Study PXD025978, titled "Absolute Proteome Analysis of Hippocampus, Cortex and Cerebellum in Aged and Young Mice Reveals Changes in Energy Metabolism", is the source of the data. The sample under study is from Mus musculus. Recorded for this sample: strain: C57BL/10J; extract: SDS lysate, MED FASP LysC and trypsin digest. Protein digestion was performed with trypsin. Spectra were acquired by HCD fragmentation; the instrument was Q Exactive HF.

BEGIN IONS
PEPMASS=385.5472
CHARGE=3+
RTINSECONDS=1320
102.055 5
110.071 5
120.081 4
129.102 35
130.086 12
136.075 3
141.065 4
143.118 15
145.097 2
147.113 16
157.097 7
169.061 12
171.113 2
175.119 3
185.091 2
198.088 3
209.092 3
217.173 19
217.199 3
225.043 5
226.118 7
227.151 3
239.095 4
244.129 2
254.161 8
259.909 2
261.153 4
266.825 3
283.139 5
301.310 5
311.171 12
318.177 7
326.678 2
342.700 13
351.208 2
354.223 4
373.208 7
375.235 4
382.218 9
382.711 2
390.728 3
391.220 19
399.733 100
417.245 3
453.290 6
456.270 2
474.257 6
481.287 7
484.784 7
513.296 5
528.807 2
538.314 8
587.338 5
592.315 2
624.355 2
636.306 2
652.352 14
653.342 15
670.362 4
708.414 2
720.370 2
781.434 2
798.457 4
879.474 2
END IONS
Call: EGGLPRQVGNK
Probability correct: 99%
Molecular formula: C48H83N17O16
Explained intensity: 61%
Bonds covered: 9 of 10
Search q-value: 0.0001
Protein's organism: Mus musculus
Measured neutral mass: 1153.620 Da
Residues whose order the peaks leave open: R6-Q7
Interpreted peaks:
y1 147.113
y2 261.153
y3 318.177
y4 417.245
y6++ 351.208
y7 798.457
y7++ 399.733
y8++ 456.270
y9++ 484.784
y10++ 513.296
y1-H2O 129.102
y1-NH3 130.086
y2-NH3 244.129
y7-NH3 781.434
y7-NH3++ 391.220
b2-H2O 169.061
b6-H2O 592.315
a1 102.055
GL-CO internal 143.118
VG internal 157.097
GL internal 171.113
PR internal 254.161
PRQ internal 382.218
PRQV internal 481.287
PRQVGN internal 652.352